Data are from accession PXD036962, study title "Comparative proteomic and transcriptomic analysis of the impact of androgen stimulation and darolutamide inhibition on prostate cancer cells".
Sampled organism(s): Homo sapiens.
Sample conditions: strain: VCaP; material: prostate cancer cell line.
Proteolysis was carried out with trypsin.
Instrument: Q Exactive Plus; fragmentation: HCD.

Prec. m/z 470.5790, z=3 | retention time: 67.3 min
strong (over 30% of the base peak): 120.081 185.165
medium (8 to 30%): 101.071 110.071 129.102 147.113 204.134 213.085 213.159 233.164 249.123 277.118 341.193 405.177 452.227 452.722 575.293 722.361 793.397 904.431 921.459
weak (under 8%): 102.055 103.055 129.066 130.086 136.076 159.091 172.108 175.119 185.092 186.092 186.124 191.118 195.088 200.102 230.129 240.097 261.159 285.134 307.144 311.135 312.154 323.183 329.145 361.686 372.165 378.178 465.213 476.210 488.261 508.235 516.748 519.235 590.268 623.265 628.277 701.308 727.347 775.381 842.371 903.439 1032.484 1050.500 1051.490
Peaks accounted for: y1 +K 147.113, y2 +G 204.134, y3 +H 341.193, y4 +F 488.261, y5 +S 575.293, y6 +F 722.361, y6(2+) 361.686, y7 +A 793.397, y8 +Q 921.459, y9 +E 1050.500, b2 +VL 213.159, y1-18 129.102, y1-17 130.086, y2-18 186.124, y3-18 323.183, y7-18 775.381, y8-18 903.439, y8-17 904.431, y8-18(2+) 452.227, y8-17(2+) 452.722, y9-18 1032.484, y9-18(2+) 516.748, a2 185.165, internal-QA-28 172.108, internal-HG 195.088, internal-QA 200.102, internal-LF-28 233.164, internal-FE-28 249.123, internal-LF 261.159, internal-FE 277.118, internal-FH 285.134, internal-EQA-18 311.135, internal-EQA 329.145, internal-SFH 372.165, internal-FEQ 405.177, internal-FEQA 476.210, internal-FSFH 519.235, immonium Q 101.071, immonium E 102.055, immonium H 110.071, immonium F 120.081
Top candidate: VLFEQAFSFHGK (secure, 99%)
Modified residues: none
Elemental formula: C68H96N16O17
Mass error: +0.9 ppm
Bonds covered: 10 of 11
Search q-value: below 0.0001
Residues the ladder does not order: V1-L2